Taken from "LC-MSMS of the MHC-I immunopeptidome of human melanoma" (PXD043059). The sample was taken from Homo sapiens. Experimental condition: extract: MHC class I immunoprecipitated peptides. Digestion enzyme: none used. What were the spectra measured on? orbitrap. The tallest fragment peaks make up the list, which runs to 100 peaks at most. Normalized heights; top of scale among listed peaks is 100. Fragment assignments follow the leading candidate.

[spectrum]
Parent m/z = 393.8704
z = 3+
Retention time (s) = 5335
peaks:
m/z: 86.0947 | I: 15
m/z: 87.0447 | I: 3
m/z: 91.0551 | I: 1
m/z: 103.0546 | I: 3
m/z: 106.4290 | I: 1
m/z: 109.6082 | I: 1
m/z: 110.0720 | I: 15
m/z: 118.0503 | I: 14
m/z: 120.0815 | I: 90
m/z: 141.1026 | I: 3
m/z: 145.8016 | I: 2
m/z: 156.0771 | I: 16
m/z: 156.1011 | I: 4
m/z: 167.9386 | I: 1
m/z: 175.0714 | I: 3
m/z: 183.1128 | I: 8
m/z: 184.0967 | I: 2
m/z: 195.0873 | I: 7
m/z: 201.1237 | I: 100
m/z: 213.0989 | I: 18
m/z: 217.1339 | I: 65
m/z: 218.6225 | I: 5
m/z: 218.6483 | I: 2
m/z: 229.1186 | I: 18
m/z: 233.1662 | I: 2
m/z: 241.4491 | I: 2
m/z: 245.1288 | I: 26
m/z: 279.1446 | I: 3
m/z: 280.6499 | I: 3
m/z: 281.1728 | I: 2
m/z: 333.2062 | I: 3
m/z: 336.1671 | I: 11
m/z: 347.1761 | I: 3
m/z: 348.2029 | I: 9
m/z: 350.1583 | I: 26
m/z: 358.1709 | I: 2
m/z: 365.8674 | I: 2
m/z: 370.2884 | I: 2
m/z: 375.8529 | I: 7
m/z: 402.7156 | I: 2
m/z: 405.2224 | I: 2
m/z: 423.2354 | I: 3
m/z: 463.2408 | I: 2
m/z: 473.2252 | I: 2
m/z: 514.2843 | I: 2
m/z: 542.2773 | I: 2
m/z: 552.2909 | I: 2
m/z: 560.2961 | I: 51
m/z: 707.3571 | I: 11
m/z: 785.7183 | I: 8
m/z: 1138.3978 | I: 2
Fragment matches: y1 +H = 156.0771; y2 +G = 213.0989; y3 +H = 350.1583; y4 +I = 463.2408; y5 +P = 560.2961; y5(2+) = 280.6499; y6 +F = 707.3571; y7(2+) +P = 402.7156; b2 +DL = 229.1186; y2-18 = 195.0873; a2 = 201.1237; internal FP-28 = 217.1339; internal FP = 245.1288; internal PIH = 348.2029; internal PIHG = 405.2224; imm. L/I = 86.0947; imm. H = 110.0720; imm. F = 120.0815
First choice: DLFPFPIHGH - 99%
Calculated mass: 1178.5873 Da
Mass error: +1.8 ppm
Intensity explained: 81%
Cleavages seen: 8 of 9
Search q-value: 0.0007
Protein: Transcription factor HIVEP2 (HIVEP2, P31629)
Precursor neutral mass: 1178.589 Da